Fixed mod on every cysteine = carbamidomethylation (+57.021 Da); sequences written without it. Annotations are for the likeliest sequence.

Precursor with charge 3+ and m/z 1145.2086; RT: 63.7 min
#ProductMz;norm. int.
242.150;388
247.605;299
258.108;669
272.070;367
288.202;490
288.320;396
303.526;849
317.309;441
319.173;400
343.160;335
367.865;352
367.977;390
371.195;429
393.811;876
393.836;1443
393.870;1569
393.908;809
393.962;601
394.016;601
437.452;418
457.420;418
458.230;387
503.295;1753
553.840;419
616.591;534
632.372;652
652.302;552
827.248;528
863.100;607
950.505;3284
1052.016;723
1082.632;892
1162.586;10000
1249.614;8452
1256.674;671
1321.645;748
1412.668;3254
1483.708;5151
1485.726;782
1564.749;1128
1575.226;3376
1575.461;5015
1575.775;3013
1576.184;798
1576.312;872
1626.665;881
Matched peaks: 319.173 [y3 +GSR]; 503.295 [y5 +AL]; 950.505 [y9]; 1162.586 [y11 +PD]; 1249.614 [y12 +S]; 1412.668 [y13 +Y]; 1483.708 [y14 +A]; 258.108 [b2 +QE]; 371.195 [b3 +I]; 1321.645 [b13]; 1564.749 [y15-H2O]; 242.150 [internal-QI]; 343.160 [internal-DGLG]
Sequence: QEIIAAHSDGLGEQIECVAYSPDGNYLALGSR - high, 90%
PTMs: only the fixed ones
Chemical formula: C147H229N41O52S
Matched intensity: 54%
Backbone bonds with an ion: 10 of 31
Precursor neutral mass: 3432.604 Da
Order taken from the database: Q1-E2, I4-E13, Q14-V18, P22-D23, G24-L27, A28-L29, G30-R32

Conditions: The sample analysed here came from Schistosoma mansoni. The sample: material: esophageal fragment; time: adult, 45 days after mouse infection. The digest was prepared with trypsin.